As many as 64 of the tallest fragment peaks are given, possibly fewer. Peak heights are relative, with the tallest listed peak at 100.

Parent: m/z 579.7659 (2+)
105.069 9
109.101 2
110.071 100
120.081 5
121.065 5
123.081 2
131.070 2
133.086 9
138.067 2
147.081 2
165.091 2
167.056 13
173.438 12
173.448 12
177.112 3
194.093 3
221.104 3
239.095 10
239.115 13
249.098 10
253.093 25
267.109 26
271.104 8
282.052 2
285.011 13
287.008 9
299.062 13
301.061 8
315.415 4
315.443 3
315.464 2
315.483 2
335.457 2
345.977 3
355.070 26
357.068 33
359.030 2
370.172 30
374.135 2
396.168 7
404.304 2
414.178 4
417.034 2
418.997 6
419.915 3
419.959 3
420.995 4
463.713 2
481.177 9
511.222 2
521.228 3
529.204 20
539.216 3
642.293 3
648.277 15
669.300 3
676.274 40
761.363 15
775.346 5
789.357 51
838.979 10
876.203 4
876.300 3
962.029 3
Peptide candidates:
  HEFDFIHDV - 99%
Elemental formula: C54H71N13O16; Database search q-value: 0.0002; Protein match: Lactadherin (MFGE8, Q08431); Location: 167-175; Measured neutral mass: 1157.517 Da; Order not fixed by the main ion series: H1-E2
Fragment annotation: 110.071 -> imm(H), 120.081 -> imm(F), 239.115 -> a2, 249.098 -> b2-H2O, 253.093 -> internal HD, 267.109 -> b2, 370.172 -> y3, 396.168 -> b3-H2O, 414.178 -> b3, 463.713 -> b7++, 521.228 -> b8++, 529.204 -> b4, 539.216 -> internal EFDF, 648.277 -> a5, 676.274 -> b5, 761.363 -> a6, 789.357 -> b6

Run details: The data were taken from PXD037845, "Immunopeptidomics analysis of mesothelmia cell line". The material is from Homo sapiens. The peptides were not produced by a protease digestion step. MS instrument: Orbitrap Fusion.